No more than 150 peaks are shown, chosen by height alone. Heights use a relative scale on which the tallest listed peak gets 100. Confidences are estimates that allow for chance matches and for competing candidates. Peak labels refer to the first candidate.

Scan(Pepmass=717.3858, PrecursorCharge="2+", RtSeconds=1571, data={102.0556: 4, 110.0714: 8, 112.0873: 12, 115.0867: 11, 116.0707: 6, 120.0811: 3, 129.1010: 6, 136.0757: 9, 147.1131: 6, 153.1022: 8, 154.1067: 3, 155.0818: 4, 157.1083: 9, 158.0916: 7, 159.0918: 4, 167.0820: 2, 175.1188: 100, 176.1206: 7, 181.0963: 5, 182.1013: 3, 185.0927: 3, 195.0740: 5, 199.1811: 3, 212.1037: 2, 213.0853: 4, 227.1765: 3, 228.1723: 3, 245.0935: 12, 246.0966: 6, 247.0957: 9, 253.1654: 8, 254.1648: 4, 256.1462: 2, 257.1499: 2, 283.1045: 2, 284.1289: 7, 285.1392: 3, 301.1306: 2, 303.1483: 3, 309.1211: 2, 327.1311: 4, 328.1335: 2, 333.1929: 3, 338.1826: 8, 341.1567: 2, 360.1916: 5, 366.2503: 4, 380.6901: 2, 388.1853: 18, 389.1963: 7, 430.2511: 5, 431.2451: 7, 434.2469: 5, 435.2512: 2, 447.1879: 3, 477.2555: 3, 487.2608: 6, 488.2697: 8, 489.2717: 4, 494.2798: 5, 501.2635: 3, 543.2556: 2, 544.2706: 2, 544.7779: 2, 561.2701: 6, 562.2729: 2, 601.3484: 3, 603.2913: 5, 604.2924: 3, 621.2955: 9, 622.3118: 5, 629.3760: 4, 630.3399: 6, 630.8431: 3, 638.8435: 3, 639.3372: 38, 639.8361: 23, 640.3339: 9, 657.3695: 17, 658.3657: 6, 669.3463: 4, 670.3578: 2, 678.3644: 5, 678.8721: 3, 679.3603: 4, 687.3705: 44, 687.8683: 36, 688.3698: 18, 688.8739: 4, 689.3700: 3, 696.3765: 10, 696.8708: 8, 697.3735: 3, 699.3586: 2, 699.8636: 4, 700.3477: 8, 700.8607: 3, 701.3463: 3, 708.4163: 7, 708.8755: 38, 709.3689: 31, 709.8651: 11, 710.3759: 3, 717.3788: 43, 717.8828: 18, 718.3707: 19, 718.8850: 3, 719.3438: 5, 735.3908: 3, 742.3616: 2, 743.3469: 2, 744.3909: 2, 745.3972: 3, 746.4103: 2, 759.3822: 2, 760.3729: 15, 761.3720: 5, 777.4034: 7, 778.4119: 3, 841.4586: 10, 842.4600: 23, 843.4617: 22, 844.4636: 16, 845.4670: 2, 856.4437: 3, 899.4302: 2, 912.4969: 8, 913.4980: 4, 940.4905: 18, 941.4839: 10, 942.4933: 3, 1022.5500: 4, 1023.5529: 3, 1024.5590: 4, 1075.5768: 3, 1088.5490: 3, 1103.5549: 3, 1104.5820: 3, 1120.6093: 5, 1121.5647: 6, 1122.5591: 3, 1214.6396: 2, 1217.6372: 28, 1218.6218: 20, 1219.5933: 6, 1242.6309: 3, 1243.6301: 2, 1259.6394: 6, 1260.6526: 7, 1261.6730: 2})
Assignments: 175.1188 is y1+, 494.2798 is y3+, 777.4034 is y6+, 389.1963 is y6++, 388.1853 is b3+, 501.2635 is b4+, 657.3695 is b5+, 940.4905 is b8+, 1103.5549 is b9+, 1259.6394 is b10+, 630.3399 is b10++, 157.1083 is y1-H2O+, 158.0916 is y1-NH3+, 477.2555 is y3-NH3+, 759.3822 is y6-H2O+, 760.3729 is y6-NH3+, 380.6901 is y6-NH3++, 1242.6309 is b10-NH3+, 360.1916 is a3+, 629.3760 is a5+, 912.4969 is a8+, 708.8755 is p-NH3++, 717.3788 is p++, 447.1879 is int(PGEY), 102.0556 is imm. E, 112.0873 is imm. R-NH3, 136.0757 is imm. Y, 176.1206 is y1+ 13C, 630.8431 is b10++ 13C, 717.8828 is p++ 13C, 761.3720 is y6-NH3+ 13C, 778.4119 is y6+ 13C, 913.4980 is a8+ 13C, 1243.6301 is b10-NH3+ 13C, 1260.6526 is b10+ 13C
Peptide matches:
1. (pyro)-QYLLRPGEYRR | 98%
Modified residues: cyclisation to pyroglutamate on the N-terminus; Formula: C65H100N20O17; Theoretical neutral mass: 1432.7575 Da; Precursor error: -0.3 ppm; Matched intensity: 34%; Bonds covered: 6 of 10; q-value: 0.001; Order taken from the database: Q1-L3, P6-E8

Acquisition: The material is from Mus musculus. Sample details: strain: C57BL/6J; material: retina; extract: global proteome (no glycan enrichment). Cleaved with trypsin. Fragmentation by HCD; spectra measured on LTQ Orbitrap Velos.